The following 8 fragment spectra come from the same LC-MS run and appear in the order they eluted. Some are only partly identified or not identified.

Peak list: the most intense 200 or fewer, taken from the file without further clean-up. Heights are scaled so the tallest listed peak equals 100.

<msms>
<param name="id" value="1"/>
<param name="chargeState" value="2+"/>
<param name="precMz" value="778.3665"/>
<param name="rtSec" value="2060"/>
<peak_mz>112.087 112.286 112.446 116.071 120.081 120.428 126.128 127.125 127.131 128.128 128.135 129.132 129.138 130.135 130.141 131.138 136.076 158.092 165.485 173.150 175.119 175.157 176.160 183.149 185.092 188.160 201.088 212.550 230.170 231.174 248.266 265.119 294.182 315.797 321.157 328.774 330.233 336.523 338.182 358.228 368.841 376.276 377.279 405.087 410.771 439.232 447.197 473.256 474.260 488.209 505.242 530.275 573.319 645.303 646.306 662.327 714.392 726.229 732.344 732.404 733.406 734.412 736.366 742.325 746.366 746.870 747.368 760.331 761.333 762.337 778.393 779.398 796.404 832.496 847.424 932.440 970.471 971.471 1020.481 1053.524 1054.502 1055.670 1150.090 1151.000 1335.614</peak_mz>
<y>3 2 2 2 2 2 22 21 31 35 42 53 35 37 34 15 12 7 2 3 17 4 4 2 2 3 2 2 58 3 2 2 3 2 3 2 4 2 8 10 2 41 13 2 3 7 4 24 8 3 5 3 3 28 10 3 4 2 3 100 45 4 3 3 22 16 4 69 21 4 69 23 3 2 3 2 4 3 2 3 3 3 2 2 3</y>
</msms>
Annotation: y(1) 175.119 | y(2) 338.182 | y(3) 439.232 | y(6) 796.404 | b(1) 358.228 | b(2) 473.256 | b(3) 530.275 | b(4) 645.303 | b(5) 760.331 | b(7) 970.471 | y(1)-NH3 158.092 | y(2)-NH3 321.157 | y(6)-CH4SO 732.404 | b(5)-H2O 742.325 | a(1) 330.233 | precursor-CH4SO++ 746.366 | Imm-R-NH3 112.087 | Imm-Y 136.076 | cleaved tag 230.170 | reporter ion 126.128 | reporter ion 127.125 | reporter ion 127.131 | reporter ion 128.128 | reporter ion 128.135 | reporter ion 129.132 | reporter ion 129.138 | reporter ion 130.135 | reporter ion 130.141 | reporter ion 131.138 | cleaved tag isotope 231.174 | b(2) isotope 474.260 | b(4) isotope 646.306 | y(6)-CH4SO isotope 733.406 | y(6)-CH4SO 2nd isotope 734.412 | precursor-CH4SO++ isotope 746.870 | precursor-CH4SO++ 2nd isotope 747.368 | b(5) isotope 761.333 | b(5) 2nd isotope 762.337 | b(7) isotope 971.471
Call: [TMT6plex]-QN[Deamidated]GDDPLM[Oxidation]TYR
How sure: almost certain, 98%
Competing matches: n/a

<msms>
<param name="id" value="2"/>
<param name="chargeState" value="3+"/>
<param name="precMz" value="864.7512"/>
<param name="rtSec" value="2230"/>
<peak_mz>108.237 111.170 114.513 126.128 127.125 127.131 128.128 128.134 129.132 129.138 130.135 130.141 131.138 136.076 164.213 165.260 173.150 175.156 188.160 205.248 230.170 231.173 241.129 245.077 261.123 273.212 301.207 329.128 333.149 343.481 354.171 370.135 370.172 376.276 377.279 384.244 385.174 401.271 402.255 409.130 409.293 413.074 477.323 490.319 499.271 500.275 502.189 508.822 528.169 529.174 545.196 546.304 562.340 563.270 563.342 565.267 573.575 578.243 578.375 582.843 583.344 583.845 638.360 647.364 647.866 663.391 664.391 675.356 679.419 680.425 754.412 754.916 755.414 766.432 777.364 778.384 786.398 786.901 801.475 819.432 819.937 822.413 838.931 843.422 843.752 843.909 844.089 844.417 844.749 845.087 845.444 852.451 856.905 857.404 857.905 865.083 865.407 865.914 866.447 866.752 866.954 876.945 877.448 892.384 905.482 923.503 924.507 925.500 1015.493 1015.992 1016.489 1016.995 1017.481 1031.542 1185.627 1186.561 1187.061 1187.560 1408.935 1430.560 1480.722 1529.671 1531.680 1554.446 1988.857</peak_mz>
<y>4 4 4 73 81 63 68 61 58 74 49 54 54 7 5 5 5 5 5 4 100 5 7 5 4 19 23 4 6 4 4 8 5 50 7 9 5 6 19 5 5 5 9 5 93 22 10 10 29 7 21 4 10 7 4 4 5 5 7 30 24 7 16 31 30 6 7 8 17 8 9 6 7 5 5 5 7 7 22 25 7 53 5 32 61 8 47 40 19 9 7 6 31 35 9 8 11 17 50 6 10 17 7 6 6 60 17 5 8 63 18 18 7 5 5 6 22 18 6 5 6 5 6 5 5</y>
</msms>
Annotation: y(1) 376.276 | y(2) 477.323 | y(3) 578.375 | y(4) 679.419 | y(8)++ 582.843 | y(9)++ 647.364 | y(11)++ 754.412 | y(15)++ 1015.493 | b(1) 301.207 | b(3) 563.270 | y(9)-H2O++ 638.360 | b(2)-CH4SO 384.244 | b(3)-CH4SO 499.271 | b(5)-CH4SO 777.364 | b(6)-CH4SO 892.384 | a(1) 273.212 | precursor-CH4SO+++ 843.422 | Imm-Y 136.076 | cleaved tag 230.170 | reporter ion 126.128 | reporter ion 127.125 | reporter ion 127.131 | reporter ion 128.128 | reporter ion 128.134 | reporter ion 129.132 | reporter ion 129.138 | reporter ion 130.135 | reporter ion 130.141 | reporter ion 131.138 | cleaved tag isotope 231.173 | y(1) isotope 377.279 | b(3)-CH4SO isotope 500.275 | y(8)++ isotope 583.344 | y(8)++ 2nd isotope 583.845 | y(9)++ isotope 647.866 | y(4) isotope 680.425 | y(11)++ isotope 754.916 | y(11)++ 2nd isotope 755.414 | precursor-CH4SO+++ isotope 843.752 | precursor-CH4SO+++ 2nd isotope 844.089 | precursor-CH4SO+++ 3rd isotope 844.417
Call: [TMT6plex]-AM[Oxidation]N[Deamidated]YDDEVDETREVTTTK[TMT6plex]
How sure: about even, 40%
Competing matches: n/a

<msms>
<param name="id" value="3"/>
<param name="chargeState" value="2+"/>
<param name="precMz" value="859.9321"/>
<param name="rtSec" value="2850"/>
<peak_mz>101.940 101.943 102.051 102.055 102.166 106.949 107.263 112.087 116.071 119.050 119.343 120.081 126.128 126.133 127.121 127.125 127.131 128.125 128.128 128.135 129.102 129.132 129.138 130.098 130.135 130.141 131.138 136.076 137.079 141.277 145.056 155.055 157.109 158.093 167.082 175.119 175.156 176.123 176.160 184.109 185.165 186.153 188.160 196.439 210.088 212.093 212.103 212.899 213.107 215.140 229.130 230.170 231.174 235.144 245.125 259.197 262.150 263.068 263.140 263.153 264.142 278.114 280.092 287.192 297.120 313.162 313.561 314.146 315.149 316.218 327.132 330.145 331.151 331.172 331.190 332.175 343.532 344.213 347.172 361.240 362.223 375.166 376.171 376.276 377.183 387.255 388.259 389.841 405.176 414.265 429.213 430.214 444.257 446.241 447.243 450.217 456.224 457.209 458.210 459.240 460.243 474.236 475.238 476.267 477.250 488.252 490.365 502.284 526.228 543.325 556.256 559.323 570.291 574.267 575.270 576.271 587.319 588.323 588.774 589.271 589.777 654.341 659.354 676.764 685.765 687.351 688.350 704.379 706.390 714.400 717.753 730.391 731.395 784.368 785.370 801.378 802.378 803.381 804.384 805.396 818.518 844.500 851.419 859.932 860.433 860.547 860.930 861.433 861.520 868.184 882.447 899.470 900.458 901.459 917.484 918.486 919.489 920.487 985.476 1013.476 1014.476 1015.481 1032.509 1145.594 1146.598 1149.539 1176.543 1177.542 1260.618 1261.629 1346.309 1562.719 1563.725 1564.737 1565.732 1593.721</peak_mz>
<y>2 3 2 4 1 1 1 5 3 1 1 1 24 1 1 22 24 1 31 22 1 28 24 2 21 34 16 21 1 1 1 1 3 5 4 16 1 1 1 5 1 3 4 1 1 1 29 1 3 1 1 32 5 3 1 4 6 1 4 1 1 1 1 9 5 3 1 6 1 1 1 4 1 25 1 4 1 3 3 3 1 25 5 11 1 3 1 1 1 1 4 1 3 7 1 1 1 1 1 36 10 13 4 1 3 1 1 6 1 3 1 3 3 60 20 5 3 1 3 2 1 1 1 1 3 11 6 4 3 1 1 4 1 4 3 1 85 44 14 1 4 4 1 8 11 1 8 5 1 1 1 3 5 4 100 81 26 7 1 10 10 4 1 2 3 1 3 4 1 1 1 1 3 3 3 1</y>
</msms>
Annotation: y(1) 175.119 | y(2) 262.150 | y(3) 331.172 | y(4) 444.257 | y(5) 543.325 | y(6) 706.390 | y(8) 917.484 | y(9) 1032.509 | y(10) 1145.594 | y(11) 1260.618 | b(1) 287.192 | b(2) 344.213 | b(3) 459.240 | b(4) 574.267 | b(5) 687.351 | b(6) 802.378 | b(8) 1013.476 | b(9) 1176.543 | y(1)-H2O 157.109 | y(1)-NH3 158.093 | y(2)-NH3 245.125 | y(3)-H2O 313.162 | y(3)-NH3 314.146 | y(8)-H2O 899.470 | y(8)-NH3 900.458 | b(4)-H2O 556.256 | b(6)-H2O 784.368 | a(1) 259.197 | a(2) 316.218 | a(5) 659.354 | a(8) 985.476 | precursor-NH3++ 851.419 | precursor++ 859.932 | int. PN-CO 184.109 | int. PN 212.103 | int. YV-CO 235.144 | int. YV 263.140 | int. NY 278.114 | int. DPN 327.132 | int. PNY 375.166 | int. NYV 377.183 | int. PNYV 474.236 | int. PNYVL 587.319 | Imm-R-NH3 112.087 | Imm-Y 136.076 | cleaved tag 230.170 | reporter ion 126.128 | reporter ion 126.133 | reporter ion 127.121 | reporter ion 127.125 | reporter ion 127.131 | reporter ion 128.125 | reporter ion 128.128 | reporter ion 128.135 | reporter ion 129.132 | reporter ion 129.138 | reporter ion 130.135 | reporter ion 130.141 | reporter ion 131.138 | Imm-Y isotope 137.079 | y(1) isotope 176.123 | int. PN isotope 213.107 | cleaved tag isotope 231.174 | y(2) isotope 263.153 | int. YV isotope 264.142 | y(3)-NH3 isotope 315.149 | y(3) isotope 332.175 | int. PNY isotope 376.171 | b(3) isotope 460.243 | int. PNYV isotope 475.238 | b(4) isotope 575.270 | b(4) 2nd isotope 576.271 | int. PNYVL isotope 588.323 | b(5) isotope 688.350 | b(6)-H2O isotope 785.370 | b(6) isotope 803.381 | b(6) 2nd isotope 804.384 | precursor++ isotope 860.433 | precursor++ 2nd isotope 860.930 | precursor++ 3rd isotope 861.433 | y(8)-NH3 isotope 901.459 | y(8) isotope 918.486 | y(8) 2nd isotope 919.489 | y(8) 3rd isotope 920.487 | b(8) isotope 1014.476 | b(8) 2nd isotope 1015.481 | b(9) isotope 1177.542 | y(11) isotope 1261.629
Call: [TMT6plex]-GGDDLDPNYVLS[Dehydrated]SR
How sure: highly likely, 90%
Competing matches: n/a

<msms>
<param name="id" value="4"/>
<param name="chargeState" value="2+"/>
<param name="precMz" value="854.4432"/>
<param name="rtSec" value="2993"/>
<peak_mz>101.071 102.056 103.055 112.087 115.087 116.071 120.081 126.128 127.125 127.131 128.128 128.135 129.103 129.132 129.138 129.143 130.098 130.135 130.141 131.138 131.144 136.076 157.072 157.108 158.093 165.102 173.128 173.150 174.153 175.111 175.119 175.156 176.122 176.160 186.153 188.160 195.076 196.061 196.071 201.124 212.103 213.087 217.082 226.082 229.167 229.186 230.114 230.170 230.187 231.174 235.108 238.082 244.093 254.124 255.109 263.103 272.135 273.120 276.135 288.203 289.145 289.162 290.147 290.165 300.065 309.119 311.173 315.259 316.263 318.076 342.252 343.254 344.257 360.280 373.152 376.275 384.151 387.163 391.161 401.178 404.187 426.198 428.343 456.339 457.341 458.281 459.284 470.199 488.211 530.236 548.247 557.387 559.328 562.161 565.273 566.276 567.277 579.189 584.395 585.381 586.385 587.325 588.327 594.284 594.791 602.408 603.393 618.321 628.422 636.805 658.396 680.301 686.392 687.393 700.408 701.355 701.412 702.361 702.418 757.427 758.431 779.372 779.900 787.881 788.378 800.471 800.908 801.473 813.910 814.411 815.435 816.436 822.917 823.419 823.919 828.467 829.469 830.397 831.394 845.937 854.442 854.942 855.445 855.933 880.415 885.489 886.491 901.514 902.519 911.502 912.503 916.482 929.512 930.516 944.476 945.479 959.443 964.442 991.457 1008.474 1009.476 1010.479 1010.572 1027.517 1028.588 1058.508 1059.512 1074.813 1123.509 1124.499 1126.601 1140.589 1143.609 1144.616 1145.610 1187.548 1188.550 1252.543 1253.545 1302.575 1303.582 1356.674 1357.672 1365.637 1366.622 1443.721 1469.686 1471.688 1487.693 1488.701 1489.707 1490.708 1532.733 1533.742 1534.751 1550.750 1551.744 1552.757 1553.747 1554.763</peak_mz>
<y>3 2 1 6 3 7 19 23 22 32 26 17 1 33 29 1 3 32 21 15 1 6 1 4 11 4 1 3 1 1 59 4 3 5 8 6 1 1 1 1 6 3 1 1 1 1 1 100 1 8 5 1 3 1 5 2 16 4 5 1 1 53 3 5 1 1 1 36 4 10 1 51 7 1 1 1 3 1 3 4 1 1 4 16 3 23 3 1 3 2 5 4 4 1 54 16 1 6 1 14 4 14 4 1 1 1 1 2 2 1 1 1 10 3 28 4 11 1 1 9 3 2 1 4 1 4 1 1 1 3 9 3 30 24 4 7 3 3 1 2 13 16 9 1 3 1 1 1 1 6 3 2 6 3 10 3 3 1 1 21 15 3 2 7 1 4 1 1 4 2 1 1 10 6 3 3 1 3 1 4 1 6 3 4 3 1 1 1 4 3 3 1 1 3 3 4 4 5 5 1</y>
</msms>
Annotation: y(1) 175.119 | y(2) 290.147 | y(4) 565.273 | y(5) 680.301 | y(6) 779.372 | y(7) 880.415 | y(9) 1008.474 | y(10) 1123.509 | y(11) 1252.543 | y(12) 1365.637 | b(1) 343.254 | b(2) 456.339 | b(3) 585.381 | b(4) 700.408 | b(5) 757.427 | b(6) 828.467 | b(7) 929.512 | b(8) 1028.588 | b(9) 1143.609 | y(1)-H2O 157.108 | y(1)-NH3 158.093 | y(2)-H2O 272.135 | y(2)-NH3 273.120 | y(3)-NH3 401.178 | y(4)-NH3 548.247 | y(9)-NH3 991.457 | b(7)-H2O 911.502 | b(8)-H2O 1010.572 | a(1) 315.259 | a(2) 428.343 | a(3) 557.387 | a(6) 800.471 | a(7) 901.514 | precursor++ 854.442 | int. TV-CO 173.128 | int. TV 201.124 | int. GAT-H2O 212.103 | int. GAT 230.114 | int. DF-CO 235.108 | int. QD 244.093 | int. DF 263.103 | int. FQ 276.135 | int. DFQ 391.161 | Imm-Q 101.071 | Imm-E 102.056 | Imm-R-NH3 112.087 | Imm-F 120.081 | cleaved tag 230.170 | reporter ion 126.128 | reporter ion 127.125 | reporter ion 127.131 | reporter ion 128.128 | reporter ion 128.135 | reporter ion 129.132 | reporter ion 129.138 | reporter ion 129.143 | reporter ion 130.135 | reporter ion 130.141 | reporter ion 131.138 | reporter ion 131.144 | y(1) isotope 176.122 | cleaved tag isotope 231.174 | a(1) isotope 316.263 | b(1) isotope 344.257 | b(2) isotope 457.341 | y(4) isotope 566.276 | y(4) 2nd isotope 567.277 | b(3) isotope 586.385 | b(4) isotope 701.412 | b(4) 2nd isotope 702.418 | b(5) isotope 758.431 | a(6) isotope 801.473 | b(6) isotope 829.469 | precursor++ isotope 854.942 | precursor++ 2nd isotope 855.445 | a(7) isotope 902.519 | b(7)-H2O isotope 912.503 | b(7) isotope 930.516 | y(9) isotope 1009.476 | y(9) 2nd isotope 1010.479 | b(9) isotope 1144.616 | b(9) 2nd isotope 1145.610 | y(11) isotope 1253.545
Call: [TMT6plex]-LLEN[Deamidated]GATVDFQDR
How sure: almost certain, 99%
Competing matches: n/a

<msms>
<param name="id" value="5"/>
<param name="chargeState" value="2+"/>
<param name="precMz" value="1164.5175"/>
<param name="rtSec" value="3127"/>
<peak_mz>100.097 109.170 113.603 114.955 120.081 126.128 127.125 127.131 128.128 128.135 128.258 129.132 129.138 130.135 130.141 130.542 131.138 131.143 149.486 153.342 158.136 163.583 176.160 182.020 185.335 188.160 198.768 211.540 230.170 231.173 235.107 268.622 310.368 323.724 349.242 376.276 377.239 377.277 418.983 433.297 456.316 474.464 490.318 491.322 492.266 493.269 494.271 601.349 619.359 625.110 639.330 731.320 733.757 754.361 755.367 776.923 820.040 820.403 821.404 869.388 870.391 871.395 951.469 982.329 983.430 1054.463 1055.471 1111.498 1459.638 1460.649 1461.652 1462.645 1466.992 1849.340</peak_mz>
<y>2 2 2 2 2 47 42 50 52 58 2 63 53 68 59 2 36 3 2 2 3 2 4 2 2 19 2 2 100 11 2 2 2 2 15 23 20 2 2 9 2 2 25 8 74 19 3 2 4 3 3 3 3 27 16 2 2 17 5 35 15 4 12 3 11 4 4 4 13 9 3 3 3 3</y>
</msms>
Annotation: y(1) 376.276 | y(2) 433.297 | y(3) 490.318 | y(4) 619.359 | y(7) 951.469 | y(8) 1111.498 | y(12) 1459.638 | b(1) 377.239 | b(2) 492.266 | b(3) 639.330 | b(4) 754.361 | b(5) 869.388 | b(7) 983.430 | b(8) 1054.463 | y(4)-H2O 601.349 | y(5)-NH3 820.403 | a(1) 349.242 | int. AY 235.107 | Imm-F 120.081 | cleaved tag 230.170 | reporter ion 126.128 | reporter ion 127.125 | reporter ion 127.131 | reporter ion 128.128 | reporter ion 128.135 | reporter ion 129.132 | reporter ion 129.138 | reporter ion 130.135 | reporter ion 130.141 | reporter ion 131.138 | reporter ion 131.143 | cleaved tag isotope 231.173 | y(1) isotope 377.277 | y(3) isotope 491.322 | b(2) isotope 493.269 | b(2) 2nd isotope 494.271 | b(4) isotope 755.367 | y(5)-NH3 isotope 821.404 | b(5) isotope 870.391 | b(5) 2nd isotope 871.395 | b(8) isotope 1055.471 | y(12) isotope 1460.649 | y(12) 2nd isotope 1461.652 | y(12) 3rd isotope 1462.645
Call: [TMT6plex]-FDFDDGGAYC[Carbamidomethyl]GGW[Dioxidation]EGGK[TMT6plex]
How sure: highly likely, 85%
Competing matches: n/a

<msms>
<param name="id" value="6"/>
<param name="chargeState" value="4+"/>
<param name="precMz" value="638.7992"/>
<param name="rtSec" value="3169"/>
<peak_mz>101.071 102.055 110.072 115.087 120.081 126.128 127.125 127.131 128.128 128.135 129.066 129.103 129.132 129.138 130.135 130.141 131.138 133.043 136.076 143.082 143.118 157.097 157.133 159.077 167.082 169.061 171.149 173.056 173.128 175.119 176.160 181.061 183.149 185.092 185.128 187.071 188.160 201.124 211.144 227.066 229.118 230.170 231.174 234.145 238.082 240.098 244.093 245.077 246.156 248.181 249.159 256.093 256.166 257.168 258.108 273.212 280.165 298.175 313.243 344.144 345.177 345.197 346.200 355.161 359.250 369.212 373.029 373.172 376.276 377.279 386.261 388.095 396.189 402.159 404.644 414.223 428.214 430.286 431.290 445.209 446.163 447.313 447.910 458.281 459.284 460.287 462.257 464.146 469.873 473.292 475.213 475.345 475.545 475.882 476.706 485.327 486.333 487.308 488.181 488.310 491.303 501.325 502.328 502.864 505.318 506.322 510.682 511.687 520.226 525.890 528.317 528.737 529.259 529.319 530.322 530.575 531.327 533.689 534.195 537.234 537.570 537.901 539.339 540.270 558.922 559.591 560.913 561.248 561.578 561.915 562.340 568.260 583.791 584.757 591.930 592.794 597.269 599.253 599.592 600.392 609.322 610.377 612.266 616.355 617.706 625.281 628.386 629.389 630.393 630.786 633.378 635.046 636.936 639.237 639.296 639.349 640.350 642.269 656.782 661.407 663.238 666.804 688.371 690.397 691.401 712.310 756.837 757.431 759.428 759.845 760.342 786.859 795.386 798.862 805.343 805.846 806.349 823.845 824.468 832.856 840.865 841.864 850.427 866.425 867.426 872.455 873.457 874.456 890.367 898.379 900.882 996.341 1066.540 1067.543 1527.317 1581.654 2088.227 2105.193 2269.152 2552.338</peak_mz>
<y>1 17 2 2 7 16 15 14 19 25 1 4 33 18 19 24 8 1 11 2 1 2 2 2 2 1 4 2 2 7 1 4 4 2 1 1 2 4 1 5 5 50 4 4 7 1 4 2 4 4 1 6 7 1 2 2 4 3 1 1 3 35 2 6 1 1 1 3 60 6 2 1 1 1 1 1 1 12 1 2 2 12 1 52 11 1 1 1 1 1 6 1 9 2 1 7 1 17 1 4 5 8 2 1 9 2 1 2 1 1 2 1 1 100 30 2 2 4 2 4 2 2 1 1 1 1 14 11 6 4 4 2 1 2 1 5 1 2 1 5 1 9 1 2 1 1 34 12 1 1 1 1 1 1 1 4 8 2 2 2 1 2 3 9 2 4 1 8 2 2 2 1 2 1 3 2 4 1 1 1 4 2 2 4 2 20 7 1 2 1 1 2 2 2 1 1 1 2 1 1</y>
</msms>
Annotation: y(1) 376.276 | y(2) 505.318 | y(3) 633.378 | y(4) 690.397 | y(5) 850.427 | y(11)++ 805.343 | y(12)++ 840.865 | y(13)++ 898.379 | b(1) 345.197 | b(2) 458.281 | b(3) 529.319 | b(4) 628.386 | b(5) 757.431 | b(6) 872.455 | y(1)-NH3 359.250 | y(2)-H2O 487.308 | y(3)-NH3 616.355 | b(4)-H2O 610.377 | a(2) 430.286 | a(3) 501.325 | a(4) 600.392 | int. AG 129.066 | int. LA-CO 157.133 | int. DA-CO 159.077 | int. LA 185.128 | int. DA 187.071 | int. VE-CO 201.124 | int. ED-H2O 227.066 | int. VE 229.118 | int. QE-H2O 240.098 | int. DAG 244.093 | int. ED 245.077 | int. QE 258.108 | int. VED 344.144 | Imm-Q 101.071 | Imm-E 102.055 | Imm-C(cam) 133.043 | Imm-Y 136.076 | cleaved tag 230.170 | reporter ion 126.128 | reporter ion 127.125 | reporter ion 127.131 | reporter ion 128.128 | reporter ion 128.135 | reporter ion 129.132 | reporter ion 129.138 | reporter ion 130.135 | reporter ion 130.141 | reporter ion 131.138 | cleaved tag isotope 231.174 | b(1) isotope 346.200 | y(1) isotope 377.279 | a(2) isotope 431.290 | b(2) isotope 459.284 | b(2) 2nd isotope 460.287 | y(2)-H2O isotope 488.310 | a(3) isotope 502.328 | y(2) isotope 506.322 | b(3) isotope 530.322 | b(3) 2nd isotope 531.327 | b(4) isotope 629.389 | b(4) 2nd isotope 630.393 | y(4) isotope 691.401 | y(11)++ isotope 805.846 | b(6) isotope 873.457 | b(6) 2nd isotope 874.456
Call: [TMT6plex]-DLAVEDAGEYLC[Carbamidomethyl]VC[Carbamidomethyl]GQEK[TMT6plex] with a calcium ion in place of two protons (+37.947 Da); the site is not settled
How sure: highly likely, 90%
Competing matches: n/a

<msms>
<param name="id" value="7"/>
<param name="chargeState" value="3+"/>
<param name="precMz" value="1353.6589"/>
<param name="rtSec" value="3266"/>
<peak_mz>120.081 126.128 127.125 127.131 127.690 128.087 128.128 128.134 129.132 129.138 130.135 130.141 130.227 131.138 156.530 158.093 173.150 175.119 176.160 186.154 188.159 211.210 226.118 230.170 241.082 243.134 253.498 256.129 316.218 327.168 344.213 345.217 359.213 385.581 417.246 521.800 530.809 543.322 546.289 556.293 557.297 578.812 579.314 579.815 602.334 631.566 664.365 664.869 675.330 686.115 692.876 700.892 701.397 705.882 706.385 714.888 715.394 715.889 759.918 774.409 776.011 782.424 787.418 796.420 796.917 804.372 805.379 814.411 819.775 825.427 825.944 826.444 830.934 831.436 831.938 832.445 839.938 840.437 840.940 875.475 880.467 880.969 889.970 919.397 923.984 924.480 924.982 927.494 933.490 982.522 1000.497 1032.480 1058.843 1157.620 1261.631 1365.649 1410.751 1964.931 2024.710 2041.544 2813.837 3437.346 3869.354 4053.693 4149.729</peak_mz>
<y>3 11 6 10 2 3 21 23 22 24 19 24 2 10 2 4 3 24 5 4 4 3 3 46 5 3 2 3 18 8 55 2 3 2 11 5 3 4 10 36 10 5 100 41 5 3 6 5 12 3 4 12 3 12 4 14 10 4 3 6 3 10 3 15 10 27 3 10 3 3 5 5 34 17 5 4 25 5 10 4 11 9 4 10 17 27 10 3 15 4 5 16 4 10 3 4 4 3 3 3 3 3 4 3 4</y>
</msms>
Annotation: none
Call: unidentified

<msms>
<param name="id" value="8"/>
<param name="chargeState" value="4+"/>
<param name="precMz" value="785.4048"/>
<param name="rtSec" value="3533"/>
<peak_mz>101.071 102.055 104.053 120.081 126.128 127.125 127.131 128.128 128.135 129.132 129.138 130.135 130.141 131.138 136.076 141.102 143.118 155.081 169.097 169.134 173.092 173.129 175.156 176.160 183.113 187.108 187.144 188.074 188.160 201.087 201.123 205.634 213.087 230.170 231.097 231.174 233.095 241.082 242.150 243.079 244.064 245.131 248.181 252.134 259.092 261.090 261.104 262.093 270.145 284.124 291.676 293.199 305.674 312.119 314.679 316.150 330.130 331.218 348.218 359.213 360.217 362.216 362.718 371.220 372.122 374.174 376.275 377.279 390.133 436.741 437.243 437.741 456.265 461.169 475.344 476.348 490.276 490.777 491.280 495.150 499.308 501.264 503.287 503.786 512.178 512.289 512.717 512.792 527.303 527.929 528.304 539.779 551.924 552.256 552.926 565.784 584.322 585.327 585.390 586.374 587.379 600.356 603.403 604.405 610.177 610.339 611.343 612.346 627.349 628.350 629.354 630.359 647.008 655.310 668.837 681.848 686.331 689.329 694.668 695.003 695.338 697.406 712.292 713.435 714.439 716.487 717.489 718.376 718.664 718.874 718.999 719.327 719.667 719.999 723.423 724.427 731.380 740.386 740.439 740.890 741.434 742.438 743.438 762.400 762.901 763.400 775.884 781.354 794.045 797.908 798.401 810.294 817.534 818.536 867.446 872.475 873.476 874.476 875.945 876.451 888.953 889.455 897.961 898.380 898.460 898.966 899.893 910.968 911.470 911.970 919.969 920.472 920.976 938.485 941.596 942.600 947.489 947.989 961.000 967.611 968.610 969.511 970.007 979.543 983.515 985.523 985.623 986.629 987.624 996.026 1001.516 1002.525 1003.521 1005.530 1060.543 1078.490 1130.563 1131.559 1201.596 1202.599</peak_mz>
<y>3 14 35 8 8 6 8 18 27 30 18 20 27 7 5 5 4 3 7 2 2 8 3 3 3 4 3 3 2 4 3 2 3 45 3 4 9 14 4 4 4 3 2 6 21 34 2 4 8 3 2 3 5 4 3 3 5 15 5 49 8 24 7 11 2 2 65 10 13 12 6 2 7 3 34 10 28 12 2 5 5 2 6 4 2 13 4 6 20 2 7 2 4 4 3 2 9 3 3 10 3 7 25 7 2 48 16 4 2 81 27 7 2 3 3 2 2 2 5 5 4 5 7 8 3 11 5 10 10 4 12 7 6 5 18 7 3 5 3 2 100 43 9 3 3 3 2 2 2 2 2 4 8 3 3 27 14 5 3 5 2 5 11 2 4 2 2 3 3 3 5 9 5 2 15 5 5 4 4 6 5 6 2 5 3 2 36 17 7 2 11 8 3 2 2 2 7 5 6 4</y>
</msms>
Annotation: y(1) 376.275 | y(2) 475.344 | y(3) 603.403 | y(4) 716.487 | y(5) 817.534 | y(7) 985.623 | y(12)++ 762.400 | y(14)++ 876.451 | y(15)++ 919.969 | y(16)++ 969.511 | b(1) 359.213 | b(2) 456.265 | b(3) 527.303 | b(4) 628.350 | b(5) 741.434 | b(6) 872.475 | b(7) 1001.516 | b(8) 1130.563 | b(9) 1201.596 | y(3)-H2O 585.390 | y(3)-NH3 586.374 | y(7)-H2O 967.611 | y(14)-H2O++ 867.446 | y(15)-H2O++ 910.968 | y(16)-NH3++ 961.000 | y(17)-H2O++ 996.026 | y(18)-H2O++ 1060.543 | b(4)-H2O 610.339 | b(5)-H2O 723.423 | b(7)-H2O 983.515 | a(1) 331.218 | a(3) 499.308 | a(4) 600.356 | a(5) 713.435 | int. PA-CO 141.102 | int. AT-H2O 155.081 | int. PA 169.097 | int. AT 173.092 | int. SI-CO 173.129 | int. SI-H2O 183.113 | int. VS 187.108 | int. EA 201.087 | int. SI 201.123 | int. EE-CO 231.097 | int. ME-CO 233.095 | int. EE-H2O 241.082 | int. LQ 242.150 | int. ME-H2O 243.079 | int. IM 245.131 | int. PAT-H2O 252.134 | int. EE 259.092 | int. ME 261.090 | int. PAT 270.145 | int. EEA-H2O 312.119 | int. SID 316.150 | int. EEA 330.130 | int. MEE-H2O 372.122 | int. IME 374.174 | int. MEE 390.133 | int. MEEA 461.169 | Imm-Q 101.071 | Imm-E 102.055 | Imm-M 104.053 | cleaved tag 230.170 | reporter ion 126.128 | reporter ion 127.125 | reporter ion 127.131 | reporter ion 128.128 | reporter ion 128.135 | reporter ion 129.132 | reporter ion 129.138 | reporter ion 130.135 | reporter ion 130.141 | reporter ion 131.138 | cleaved tag isotope 231.174 | int. ME isotope 262.093 | b(1) isotope 360.217 | y(1) isotope 377.279 | y(2) isotope 476.348 | b(3) isotope 528.304 | y(3)-NH3 isotope 587.379 | y(3) isotope 604.405 | b(4)-H2O isotope 611.343 | b(4)-H2O 2nd isotope 612.346 | b(4) isotope 629.354 | b(4) 2nd isotope 630.359 | a(5) isotope 714.439 | y(4) isotope 717.489 | b(5)-H2O isotope 724.427 | b(5) isotope 742.438 | b(5) 2nd isotope 743.438 | y(12)++ isotope 762.901 | y(12)++ 2nd isotope 763.400 | y(5) isotope 818.536 | b(6) isotope 873.476 | b(6) 2nd isotope 874.476 | y(15)-H2O++ isotope 911.470 | y(15)-H2O++ 2nd isotope 911.970 | y(15)++ isotope 920.472 | y(15)++ 2nd isotope 920.976 | y(7)-H2O isotope 968.610 | y(16)++ isotope 970.007 | y(7) isotope 986.629 | y(7) 2nd isotope 987.624 | b(7) isotope 1002.525 | b(7) 2nd isotope 1003.521 | b(8) isotope 1131.559 | b(9) isotope 1202.599
Call: [TMT6plex]-EPATIMEEAVSIDVTQGDPATLQVK[TMT6plex] and a calcium ion in place of two protons (+37.947 Da), position not fixed by the fragments
How sure: highly likely, 90%
Competing matches: n/a

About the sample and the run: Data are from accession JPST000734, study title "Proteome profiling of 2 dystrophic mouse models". Biological source: Mus musculus. Sample details: strain: C57BL/6 background; material: tibialis anterior muscle; health: mixed: healthy and Duchenne muscular dystrophy models; multiplexed genotypes: wild type, mdx, mdx52 (3 mice each); fraction: IEF fraction 06. Proteins were cut into peptides with trypsin. Note that the data were acquired on Q Exactive with HCD fragmentation.